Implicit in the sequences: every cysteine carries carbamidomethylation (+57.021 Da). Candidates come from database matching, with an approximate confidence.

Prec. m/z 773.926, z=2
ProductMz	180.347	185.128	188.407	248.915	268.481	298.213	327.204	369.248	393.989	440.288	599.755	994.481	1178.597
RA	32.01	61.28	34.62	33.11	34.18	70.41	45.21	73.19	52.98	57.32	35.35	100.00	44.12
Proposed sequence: AIIAALSEEKTTGSR [fairly high, 90%]
Mods: none
Chemical formula: C65H115N19O24
Calculated monoisotopic mass: 1545.8362 Da
Backbone bonds with an ion: 5 of 14
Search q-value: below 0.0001
Protein's organism: Nitrososphaera viennensis
Precursor neutral mass: 1545.837 Da
Order taken from the database: A1-I2, S7-R15
What each peak is:
994.481: y9
369.248: b4
298.213: b3
185.128: b2
440.288: b5
1178.597: y11

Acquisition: Organism(s): Nitrososphaera viennensis EN76. Sample conditions: strain: EN76; material: cells; treatment: copper limitation (TETA chelator); time: 13 days; extract: TRIzol protein extract. Peptides were produced with trypsin as the protease. MS used: Q Exactive Plus. Multiply charged fragments may be listed at their singly charged m/z, since the data were charge-deconvoluted.